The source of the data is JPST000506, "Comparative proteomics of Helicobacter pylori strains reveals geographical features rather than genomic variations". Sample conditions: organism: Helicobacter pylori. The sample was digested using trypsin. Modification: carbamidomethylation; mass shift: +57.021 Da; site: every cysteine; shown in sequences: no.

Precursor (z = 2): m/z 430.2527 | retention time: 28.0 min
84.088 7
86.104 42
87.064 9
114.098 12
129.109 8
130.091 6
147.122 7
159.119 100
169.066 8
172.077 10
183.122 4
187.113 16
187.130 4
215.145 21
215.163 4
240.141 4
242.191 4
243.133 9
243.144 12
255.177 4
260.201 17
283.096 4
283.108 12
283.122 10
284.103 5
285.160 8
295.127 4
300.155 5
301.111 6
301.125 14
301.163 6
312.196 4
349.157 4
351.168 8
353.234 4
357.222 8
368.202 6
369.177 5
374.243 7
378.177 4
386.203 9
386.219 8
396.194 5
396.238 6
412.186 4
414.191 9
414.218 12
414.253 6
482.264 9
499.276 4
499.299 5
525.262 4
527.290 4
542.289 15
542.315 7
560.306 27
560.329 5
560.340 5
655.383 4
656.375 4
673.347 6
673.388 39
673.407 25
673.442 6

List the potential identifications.
SVIEGNLK
Posterior probability: 0.95

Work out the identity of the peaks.
y2 (260.201), y3 (374.243), y5-H2O (542.289), y5 (560.306), y6-H2O (655.383), y6 (673.388)

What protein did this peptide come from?
Methyl-accepting chemotaxis protein (EC574_03345, A0A438ZKH4, Helicobacter pylori), residues 640 to 647 (other genes whose proteins hold it: 6).

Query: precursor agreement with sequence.
The theoretical m/z is 430.2478, which gives an error of +11.3 ppm.